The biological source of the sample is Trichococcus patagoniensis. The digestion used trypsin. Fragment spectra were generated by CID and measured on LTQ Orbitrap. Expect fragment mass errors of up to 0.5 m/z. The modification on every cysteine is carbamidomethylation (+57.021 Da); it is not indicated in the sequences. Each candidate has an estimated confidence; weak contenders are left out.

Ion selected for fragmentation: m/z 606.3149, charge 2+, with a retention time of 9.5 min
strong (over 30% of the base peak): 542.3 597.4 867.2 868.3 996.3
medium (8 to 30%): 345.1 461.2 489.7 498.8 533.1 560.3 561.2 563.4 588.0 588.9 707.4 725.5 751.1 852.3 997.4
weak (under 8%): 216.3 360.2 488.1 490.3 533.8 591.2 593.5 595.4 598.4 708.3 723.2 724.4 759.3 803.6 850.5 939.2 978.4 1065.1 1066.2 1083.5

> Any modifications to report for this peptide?
Modifications to report: none.

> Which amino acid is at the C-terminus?
That is lysine (K).

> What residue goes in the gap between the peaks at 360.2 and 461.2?
Gap: 101.0 | Match: threonine (T) | Residue mass: 101.0

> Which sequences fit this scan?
{"SKECFVTGRK": "99%"}

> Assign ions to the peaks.
y3+ = 360.2, y4+ = 461.2, y5+ = 560.3, y6+ = 707.4, y7+ = 867.2, y8+ = 996.3, y8++ = 498.8, b2+ = 216.3, b3+ = 345.1, b6+ = 751.1, b7+ = 852.3, b9++ = 533.1, y7-NH3+ = 850.5, y8-H2O+ = 978.4, y8-H2O++ = 489.7, b4-NH3+ = 488.1, a6+ = 723.2, parent-H2O++ = 597.4, y5+ isotope = 561.2, y6+ isotope = 708.3, y7+ isotope = 868.3, y8+ isotope = 997.4

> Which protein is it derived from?
Large ribosomal subunit protein bL28 (rpmB, A0A2T5IAH3), residues 2 to 11.

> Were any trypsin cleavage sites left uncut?
The enzyme failed to cut after K2 and R9, giving a count of 2.

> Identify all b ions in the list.
b2, b3, b6, b7 and b9.

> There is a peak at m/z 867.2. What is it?
m/z 867.2 corresponds to y7+, i.e. the last 7 residues (CFVTGRK), charge 1+.